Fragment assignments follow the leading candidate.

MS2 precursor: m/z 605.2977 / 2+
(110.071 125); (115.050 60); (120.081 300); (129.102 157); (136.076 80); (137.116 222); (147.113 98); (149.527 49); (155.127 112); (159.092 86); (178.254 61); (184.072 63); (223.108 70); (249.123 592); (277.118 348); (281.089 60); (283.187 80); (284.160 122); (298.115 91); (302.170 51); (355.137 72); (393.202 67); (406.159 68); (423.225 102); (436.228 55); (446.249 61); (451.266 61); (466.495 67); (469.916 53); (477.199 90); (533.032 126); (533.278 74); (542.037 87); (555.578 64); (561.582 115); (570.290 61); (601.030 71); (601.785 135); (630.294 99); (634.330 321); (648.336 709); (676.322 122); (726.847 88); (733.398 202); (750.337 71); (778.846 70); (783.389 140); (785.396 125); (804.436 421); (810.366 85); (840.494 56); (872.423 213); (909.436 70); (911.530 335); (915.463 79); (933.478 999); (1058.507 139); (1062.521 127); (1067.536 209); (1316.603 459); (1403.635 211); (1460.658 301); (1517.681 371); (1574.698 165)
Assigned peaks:
120.08 → immonium F
136.08 → immonium Y
137.12 → y1-18
155.13 → y1
249.12 → a2
277.12 → b2
283.19 → y2
406.16 → b3
446.25 → y3
477.20 → b4
533.28 → y4
634.33 → y5
733.40 → y6
804.44 → y7
915.46 → y8-18
933.48 → y8
1062.52 → y9
Assignment: FEEAVTSYQK(+8)
Estimated probability: 0.99
Elemental formula: C48[13C]6H80N10[15N]2O19
Monoisotopic mass: 1208.5805 Da
Share of listed intensity explained: 40%
Bonds covered: 9 of 9
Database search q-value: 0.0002
From protein: Small glutamine-rich tetratricopeptide repeat-containing protein beta (SGTB, Q96EQ0)
Position in protein: 169-178
Measured neutral mass: 1208.581 Da

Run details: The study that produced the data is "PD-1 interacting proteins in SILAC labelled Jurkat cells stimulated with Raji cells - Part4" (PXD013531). This one is from Homo sapiens. The sample: strain: Jurkat T cells with heavy-labelled Raji B cells; material: PD-1-OST affinity-purified complexes from cell lysate; extract: Strep-Tactin affinity purification. The enzyme used for digestion was trypsin. These spectra were measured on Orbitrap Fusion Lumos. Peaks come from MaxQuant's processed lists, in which most multiply charged fragments are given as 1+.